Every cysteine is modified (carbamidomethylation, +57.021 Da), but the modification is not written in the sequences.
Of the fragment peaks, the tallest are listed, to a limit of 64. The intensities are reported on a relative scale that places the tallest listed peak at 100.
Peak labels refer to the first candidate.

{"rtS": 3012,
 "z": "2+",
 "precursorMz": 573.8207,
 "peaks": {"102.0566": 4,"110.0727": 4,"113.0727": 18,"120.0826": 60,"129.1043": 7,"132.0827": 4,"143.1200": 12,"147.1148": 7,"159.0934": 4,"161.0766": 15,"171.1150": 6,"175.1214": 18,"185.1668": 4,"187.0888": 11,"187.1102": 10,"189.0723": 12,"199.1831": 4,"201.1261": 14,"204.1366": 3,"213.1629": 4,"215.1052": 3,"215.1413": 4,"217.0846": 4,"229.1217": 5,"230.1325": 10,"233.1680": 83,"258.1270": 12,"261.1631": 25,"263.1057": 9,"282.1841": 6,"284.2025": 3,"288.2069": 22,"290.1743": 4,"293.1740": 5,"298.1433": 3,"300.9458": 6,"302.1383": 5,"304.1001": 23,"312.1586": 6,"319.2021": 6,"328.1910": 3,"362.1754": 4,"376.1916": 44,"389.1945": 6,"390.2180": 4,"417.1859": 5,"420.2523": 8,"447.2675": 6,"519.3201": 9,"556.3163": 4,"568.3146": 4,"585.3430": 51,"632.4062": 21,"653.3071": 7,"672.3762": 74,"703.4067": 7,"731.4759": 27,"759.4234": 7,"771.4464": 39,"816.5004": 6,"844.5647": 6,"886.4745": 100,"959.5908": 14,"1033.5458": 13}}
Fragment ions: 175.1214 = y1 | 288.2069 = y2 | 585.3430 = y5 | 293.1740 = y5^2+ | 672.3762 = y6 | 771.4464 = y7 | 886.4745 = y8 | 1033.5458 = y9 | 261.1631 = b2 | 376.1916 = b3 | 568.3146 = y5-17 | 233.1680 = a2 | 187.1102 = int VS | 215.1052 = int DV | 263.1057 = int FD | 298.1433 = int PAE | 302.1383 = int DVS | 362.1754 = int FDV | 102.0566 = immonium E | 120.0826 = immonium F
Call: LFDVSPAEIR
Confidence: very strong
Modifications: none | Formula: C52H83N13O16 | Calculated monoisotopic mass: 1145.6081 Da | Mass error: +16.4 ppm | Share of listed intensity explained: 62% | Organism: Carnobacterium maltaromaticum | Measured neutral mass: 1145.627 Da | Order not shown by the fragments: P6-E8
Probable co-eluting peptide: GMDIVIVTTAK (2+), giving 147.1148 = y1 | 189.0723 = b2 | 304.1001 = b3 | 319.2021 = y3 | 417.1859 = b4 | 420.2523 = y4 | 519.3201 = y5 | 632.4062 = y6 | 731.4759 = y7 | 844.5647 = y8 | 959.5908 = y9

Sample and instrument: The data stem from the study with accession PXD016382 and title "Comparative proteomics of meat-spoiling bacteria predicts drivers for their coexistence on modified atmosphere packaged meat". Experimental condition: material: bacterial cells; medium: meat simulation medium; time: exponential growth phase. For digestion, trypsin was used. Spectra from Q Exactive HF-X, fragmentation method HCD.